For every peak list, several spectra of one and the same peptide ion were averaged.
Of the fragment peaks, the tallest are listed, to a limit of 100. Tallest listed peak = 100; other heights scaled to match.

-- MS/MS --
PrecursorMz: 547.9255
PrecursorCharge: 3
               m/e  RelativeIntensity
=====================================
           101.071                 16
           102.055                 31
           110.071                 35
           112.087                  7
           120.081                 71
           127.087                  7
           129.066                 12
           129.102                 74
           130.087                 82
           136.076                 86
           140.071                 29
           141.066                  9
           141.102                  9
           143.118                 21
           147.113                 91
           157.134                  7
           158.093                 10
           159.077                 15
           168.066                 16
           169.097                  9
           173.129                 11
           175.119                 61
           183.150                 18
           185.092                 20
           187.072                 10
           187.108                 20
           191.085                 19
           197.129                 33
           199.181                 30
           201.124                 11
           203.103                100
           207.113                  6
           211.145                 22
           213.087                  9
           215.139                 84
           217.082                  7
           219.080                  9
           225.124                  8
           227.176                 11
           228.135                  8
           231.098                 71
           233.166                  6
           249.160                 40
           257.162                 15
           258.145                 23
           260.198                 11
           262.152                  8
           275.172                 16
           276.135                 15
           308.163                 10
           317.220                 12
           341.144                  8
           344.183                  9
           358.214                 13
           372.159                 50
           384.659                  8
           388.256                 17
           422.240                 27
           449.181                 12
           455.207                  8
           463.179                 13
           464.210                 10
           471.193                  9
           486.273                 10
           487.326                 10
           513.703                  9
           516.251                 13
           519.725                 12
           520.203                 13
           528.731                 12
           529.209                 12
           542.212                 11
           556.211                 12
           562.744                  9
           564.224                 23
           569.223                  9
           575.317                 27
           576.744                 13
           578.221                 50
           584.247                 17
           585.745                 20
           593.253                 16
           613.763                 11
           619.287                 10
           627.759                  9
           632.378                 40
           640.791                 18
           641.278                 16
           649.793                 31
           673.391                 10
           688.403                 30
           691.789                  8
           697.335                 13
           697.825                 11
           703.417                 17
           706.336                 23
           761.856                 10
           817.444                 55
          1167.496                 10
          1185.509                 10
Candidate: TEIIEESEGEVAGIK and a potassium ion in place of a proton (+37.956 Da), position not fixed by the fragments
Confidence in the match: firm, 99%
Taxon: Escherichia coli
Fragment matches:
102.055  E immonium
129.102  y1-18
130.087  y1-17
147.113  y1
203.103  a2
213.087  b2-18
228.135  int(VAG)
231.098  b2
260.198  y2
317.220  y3
344.183  b3
388.256  y4
455.207  y9-18(2+)
464.210  y9(2+)
487.326  y5
519.725  y10-18(2+)
528.731  y10(2+)
584.247  y11-18(2+)
593.253  y11(2+)
640.791  y12-18(2+)
641.278  y12-17(2+)
649.793  y12(2+)
673.391  y7
697.335  b6-18
697.825  y13-17(2+)
706.336  y13(2+)
761.856  y14-18(2+)
1167.496  y11-18
1185.509  y11

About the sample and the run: The sample material stems from Escherichia coli. Fragmentation by HCD.